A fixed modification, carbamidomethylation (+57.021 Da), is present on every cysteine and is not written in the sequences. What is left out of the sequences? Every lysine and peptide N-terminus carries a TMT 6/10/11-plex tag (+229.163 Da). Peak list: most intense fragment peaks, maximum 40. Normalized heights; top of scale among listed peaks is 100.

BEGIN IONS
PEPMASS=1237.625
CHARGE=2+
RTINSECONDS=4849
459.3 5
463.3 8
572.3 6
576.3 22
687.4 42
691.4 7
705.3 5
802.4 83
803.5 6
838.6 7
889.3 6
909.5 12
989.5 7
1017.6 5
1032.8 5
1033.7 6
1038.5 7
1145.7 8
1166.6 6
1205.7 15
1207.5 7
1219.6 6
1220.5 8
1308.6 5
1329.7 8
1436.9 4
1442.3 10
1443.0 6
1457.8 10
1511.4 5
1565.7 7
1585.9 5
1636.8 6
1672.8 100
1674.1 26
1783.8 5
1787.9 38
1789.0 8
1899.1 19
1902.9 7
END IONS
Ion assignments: 459.3: b2, 463.3: y2, 572.3: b3, 576.3: y3, 687.4: b4, 691.4: y4, 802.4: b5, 803.5: b5 13C, 838.6: y5, 889.3: b6, 909.5: y6, 989.5: a7, 1017.6: b7, 1038.5: y7, 1145.7: b9, 1166.6: y8, 1308.6: b10, 1329.7: y9, 1436.9: b11, 1457.8: y11, 1565.7: b12, 1585.9: y12, 1636.8: b13, 1672.8: y13, 1783.8: b14, 1787.9: y14, 1789.0: y14 13C, 1902.9: y15
Best hit: QTIDN(+0.98)SQGAYQEAFDISK
Match confidence: 98%
Also possible: none in contention
Molecular formula: C102[13C]8H170N24[15N]2O38 | Monoisotopic mass: 2473.2378 Da | Matched intensity: 79% | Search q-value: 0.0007 | From protein: 14-3-3 protein theta (YWHAQ, P27348) | Organism: Homo sapiens | Residues the ladder does not order: Q1-T2, G8-A9, S17-K18

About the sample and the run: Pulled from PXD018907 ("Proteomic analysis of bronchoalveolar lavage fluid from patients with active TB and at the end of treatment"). The sample was taken from Homo sapiens. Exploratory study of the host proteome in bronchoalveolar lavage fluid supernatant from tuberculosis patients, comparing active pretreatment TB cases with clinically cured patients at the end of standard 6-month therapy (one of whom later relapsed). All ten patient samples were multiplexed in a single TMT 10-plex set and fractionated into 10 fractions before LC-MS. Sample details: material: bronchoalveolar lavage fluid supernatant; mixed groups: active TB pretreatment and end of treatment in one TMT set; extract: albumin and IgG depleted, C18 StageTip fractionated peptides; fraction: fraction 3. Enzyme: trypsin. Tandem mass spectra were obtained on Orbitrap Fusion Lumos by means of CID fragmentation. MS2 resolution: low (0.5 m/z tolerance).